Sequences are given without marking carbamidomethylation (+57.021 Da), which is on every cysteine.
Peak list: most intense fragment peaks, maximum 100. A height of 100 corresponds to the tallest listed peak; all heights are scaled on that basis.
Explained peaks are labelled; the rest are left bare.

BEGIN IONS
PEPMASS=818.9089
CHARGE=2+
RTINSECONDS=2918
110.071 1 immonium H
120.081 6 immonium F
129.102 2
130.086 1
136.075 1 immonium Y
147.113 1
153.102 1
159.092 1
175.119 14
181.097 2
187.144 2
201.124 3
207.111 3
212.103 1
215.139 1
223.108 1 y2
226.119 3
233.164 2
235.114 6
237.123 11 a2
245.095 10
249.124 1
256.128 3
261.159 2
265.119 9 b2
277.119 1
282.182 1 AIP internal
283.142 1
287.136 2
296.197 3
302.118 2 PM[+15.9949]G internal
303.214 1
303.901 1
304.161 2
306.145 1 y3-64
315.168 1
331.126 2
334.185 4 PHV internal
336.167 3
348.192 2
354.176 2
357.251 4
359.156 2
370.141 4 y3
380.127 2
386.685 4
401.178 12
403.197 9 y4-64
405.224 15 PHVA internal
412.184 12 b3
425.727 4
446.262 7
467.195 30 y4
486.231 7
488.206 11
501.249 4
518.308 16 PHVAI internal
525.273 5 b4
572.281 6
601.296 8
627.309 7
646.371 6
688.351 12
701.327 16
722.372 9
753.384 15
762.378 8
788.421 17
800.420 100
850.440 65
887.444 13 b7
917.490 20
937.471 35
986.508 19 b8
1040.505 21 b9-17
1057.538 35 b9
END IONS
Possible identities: {"TYFLQPHVAIPM[+15.9949]GF": "near certain"}
Mods: oxidation on M12; Chemical formula: C79H113N17O19S; Precursor error: -5.3 ppm; Measured neutral mass: 1635.803 Da; Peptide ends: one end was not made by the enzyme; Residues whose order the peaks leave open: T1-Y2, Q5-H7, G13-F14

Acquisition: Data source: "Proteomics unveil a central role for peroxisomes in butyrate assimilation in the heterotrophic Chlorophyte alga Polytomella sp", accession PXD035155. Sampled organism(s): Polytomella sp. SAG 198.80. Sample conditions: strain: SAG 198.80; material: cells; medium: HAP medium with acetate (1 gC/L); time: exponential growth phase. The enzyme used for digestion was trypsin. Instrument = Q Exactive HF.